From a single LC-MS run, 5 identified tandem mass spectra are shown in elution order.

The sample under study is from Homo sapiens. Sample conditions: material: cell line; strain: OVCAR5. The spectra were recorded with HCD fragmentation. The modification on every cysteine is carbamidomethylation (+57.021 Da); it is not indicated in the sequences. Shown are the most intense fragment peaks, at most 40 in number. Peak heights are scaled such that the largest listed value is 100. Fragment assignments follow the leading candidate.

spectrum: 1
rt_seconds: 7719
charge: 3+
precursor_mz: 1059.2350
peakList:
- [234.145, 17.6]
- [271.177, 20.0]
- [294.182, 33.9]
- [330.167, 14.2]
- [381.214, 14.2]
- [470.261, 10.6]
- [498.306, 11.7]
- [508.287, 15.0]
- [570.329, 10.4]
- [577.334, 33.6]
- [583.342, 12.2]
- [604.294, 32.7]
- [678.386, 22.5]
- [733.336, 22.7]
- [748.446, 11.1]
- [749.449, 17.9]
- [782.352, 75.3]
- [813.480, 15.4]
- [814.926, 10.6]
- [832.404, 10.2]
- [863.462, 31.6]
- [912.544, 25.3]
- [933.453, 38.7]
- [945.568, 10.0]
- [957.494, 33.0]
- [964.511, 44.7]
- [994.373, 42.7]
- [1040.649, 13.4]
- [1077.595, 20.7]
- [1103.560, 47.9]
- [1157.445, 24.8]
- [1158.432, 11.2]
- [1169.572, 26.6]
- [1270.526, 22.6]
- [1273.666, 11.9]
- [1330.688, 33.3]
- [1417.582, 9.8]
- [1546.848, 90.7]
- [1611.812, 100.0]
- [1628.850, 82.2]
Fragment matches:
234.145,y2 +SK
604.294,y6
733.336,y7 +E
832.404,y8 +V
933.453,y9 +T
1103.560,y11 +GI
1273.666,y13 +GL
1330.688,y14 +G
1628.850,y18
814.926,y18(2+)
1611.812,y18-NH3
330.167,int TVE
Top candidate: [Carbamyl]-FTNKPNVFTVVTRGAGIGGLGITVEGPSESK
Conf.: very likely

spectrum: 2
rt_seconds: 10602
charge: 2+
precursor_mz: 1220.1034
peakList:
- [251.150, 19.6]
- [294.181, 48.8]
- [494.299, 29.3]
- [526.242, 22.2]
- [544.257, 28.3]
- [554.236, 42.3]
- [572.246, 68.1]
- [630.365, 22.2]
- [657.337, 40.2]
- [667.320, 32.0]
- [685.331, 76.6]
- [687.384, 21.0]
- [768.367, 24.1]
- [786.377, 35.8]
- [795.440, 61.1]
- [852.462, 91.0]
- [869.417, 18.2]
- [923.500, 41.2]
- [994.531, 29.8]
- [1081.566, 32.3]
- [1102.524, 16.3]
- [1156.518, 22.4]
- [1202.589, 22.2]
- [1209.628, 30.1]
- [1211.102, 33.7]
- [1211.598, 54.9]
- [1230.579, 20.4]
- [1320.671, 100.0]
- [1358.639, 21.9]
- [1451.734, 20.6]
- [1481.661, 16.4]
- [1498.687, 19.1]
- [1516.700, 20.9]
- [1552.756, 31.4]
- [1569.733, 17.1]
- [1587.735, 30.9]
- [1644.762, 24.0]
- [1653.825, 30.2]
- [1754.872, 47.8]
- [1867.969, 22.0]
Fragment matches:
294.181,y2 +KF
494.299,y4 +SL
795.440,y7 +PGF
852.462,y8 +G
923.500,y9 +A
994.531,y10 +A
1081.566,y11 +S
1209.628,y13 +GA
1451.734,y15 +NQ
1552.756,y16 +T
1653.825,y17 +T
1754.872,y18 +T
1867.969,y19 +L
572.246,b5
685.331,b6 +L
786.377,b7 +T
1102.524,b10 +TTN
1230.579,b11 +Q
1358.639,b13 +GA
1516.700,b15 +SA
1587.735,b16 +A
1644.762,b17 +G
1320.671,y14-NH3
554.236,b5-H2O
667.320,b6-H2O
768.367,b7-H2O
869.417,b8-H2O
1498.687,b15-H2O
1569.733,b16-H2O
657.337,a6
1202.589,a11
1211.102,precursor-H2O(2+)
1211.598,precursor-NH3(2+)
251.150,int HL
630.365,int PGFSLK
Top candidate: ETGFHLTTTNQGASAAGPGFSLKF
Conf.: near certain

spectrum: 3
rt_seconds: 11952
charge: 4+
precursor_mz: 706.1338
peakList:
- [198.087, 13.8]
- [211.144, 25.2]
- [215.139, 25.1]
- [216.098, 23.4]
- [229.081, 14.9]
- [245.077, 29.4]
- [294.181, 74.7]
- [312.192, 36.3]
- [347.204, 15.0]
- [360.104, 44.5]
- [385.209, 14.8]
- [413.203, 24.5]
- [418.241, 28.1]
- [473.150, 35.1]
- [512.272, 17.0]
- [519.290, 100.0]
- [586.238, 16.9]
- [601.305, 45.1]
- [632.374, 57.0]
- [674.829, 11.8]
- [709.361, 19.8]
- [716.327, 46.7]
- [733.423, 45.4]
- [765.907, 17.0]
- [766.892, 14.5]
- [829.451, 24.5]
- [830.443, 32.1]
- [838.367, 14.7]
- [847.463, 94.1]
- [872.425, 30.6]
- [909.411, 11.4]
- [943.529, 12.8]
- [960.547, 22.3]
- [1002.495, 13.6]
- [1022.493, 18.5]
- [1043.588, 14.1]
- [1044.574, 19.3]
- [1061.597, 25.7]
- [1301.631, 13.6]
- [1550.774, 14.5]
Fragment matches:
347.204,y3 +ATR
418.241,y4 +A
519.290,y5 +T
632.374,y6 +I
733.423,y7 +T
847.463,y8 +N
960.547,y9 +L
1061.597,y10 +T
829.451,y16(2+)
216.098,b2 +QS
1550.774,b15
830.443,y8-NH3
943.529,y9-NH3
1043.588,y10-H2O
1044.574,y10-NH3
198.087,b2-H2O
413.203,b4-NH3
512.272,b5-NH3
674.829,b13-H2O(2+)
766.892,b15-H2O(2+)
211.144,int PI
215.139,int TL
294.181,int PIT-H2O
312.192,int PIT
Top candidate: QSTLVIAEHANDSLAPITLNTITAATR
Conf.: very likely

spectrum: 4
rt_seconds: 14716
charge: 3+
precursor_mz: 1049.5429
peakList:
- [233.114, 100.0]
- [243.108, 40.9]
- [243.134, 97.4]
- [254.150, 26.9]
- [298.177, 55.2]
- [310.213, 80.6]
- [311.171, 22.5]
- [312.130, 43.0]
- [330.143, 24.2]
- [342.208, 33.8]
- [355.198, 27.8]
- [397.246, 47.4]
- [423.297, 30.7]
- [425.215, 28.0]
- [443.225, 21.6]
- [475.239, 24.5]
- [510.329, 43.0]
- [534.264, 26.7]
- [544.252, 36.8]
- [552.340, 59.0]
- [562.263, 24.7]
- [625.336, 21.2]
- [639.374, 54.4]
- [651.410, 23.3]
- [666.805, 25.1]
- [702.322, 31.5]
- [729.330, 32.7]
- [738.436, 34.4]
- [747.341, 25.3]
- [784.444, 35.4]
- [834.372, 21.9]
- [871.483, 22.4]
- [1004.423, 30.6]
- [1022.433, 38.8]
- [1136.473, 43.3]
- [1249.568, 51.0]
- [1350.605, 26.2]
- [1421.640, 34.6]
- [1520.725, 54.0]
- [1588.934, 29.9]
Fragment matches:
233.114,y2 +VD
475.239,y4 +LE
784.444,y7 +PLV
871.483,y8 +S
562.263,b7
747.341,b10 +GGA
834.372,b11 +S
1022.433,b13 +GM
1136.473,b15 +GG
1249.568,b16 +I
1350.605,b17 +T
1421.640,b18 +A
1520.725,b19 +V
544.252,b7-H2O
729.330,b10-H2O
1004.423,b13-H2O
534.264,a7
298.177,int LSP
310.213,int PLV
312.130,int NQS-H2O
330.143,int NQS
397.246,int SPLV
423.297,int PLVL
443.225,int TVNQ
552.340,int PLVLE
651.410,int PLVLEV
Top candidate: GGLGGGYGGASGMGGITAVTVNQSLLSPLVLEVD
Conf.: very likely

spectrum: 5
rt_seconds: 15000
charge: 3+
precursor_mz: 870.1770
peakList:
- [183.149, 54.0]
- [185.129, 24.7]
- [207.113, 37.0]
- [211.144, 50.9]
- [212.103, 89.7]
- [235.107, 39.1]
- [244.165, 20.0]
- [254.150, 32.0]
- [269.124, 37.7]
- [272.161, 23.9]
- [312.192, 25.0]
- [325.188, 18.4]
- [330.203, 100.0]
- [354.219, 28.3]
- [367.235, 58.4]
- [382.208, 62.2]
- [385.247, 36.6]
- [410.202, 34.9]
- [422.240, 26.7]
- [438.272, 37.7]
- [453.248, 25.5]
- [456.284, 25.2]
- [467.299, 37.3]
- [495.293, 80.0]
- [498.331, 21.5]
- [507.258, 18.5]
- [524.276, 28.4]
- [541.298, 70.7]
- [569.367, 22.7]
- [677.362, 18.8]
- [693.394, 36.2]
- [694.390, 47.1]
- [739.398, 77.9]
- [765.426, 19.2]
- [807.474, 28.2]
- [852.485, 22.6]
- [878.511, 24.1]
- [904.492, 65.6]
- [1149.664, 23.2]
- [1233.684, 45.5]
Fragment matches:
330.203,y3 +PLT
541.298,y5 +PN
739.398,y7 +PT
852.485,y8 +L
1233.684,y13
185.129,b2 +AL
272.161,b3 +S
385.247,b4 +L
498.331,b5 +L
569.367,b6 +A
1149.664,b13
312.192,y3-H2O
524.276,y5-NH3
254.150,b3-H2O
367.235,b4-H2O
244.165,a3
183.149,int LP-CO
211.144,int LP
212.103,int PN
269.124,int PGGG
325.188,int NPL
382.208,int PGGGL
410.202,int PTPN
422.240,int PNPL
453.248,int PANAV
495.293,int PGGGLL
507.258,int PTPNP
Top candidate: ALSLLAPANAVAGLLPGGGLLPTPNPLT
Conf.: very likely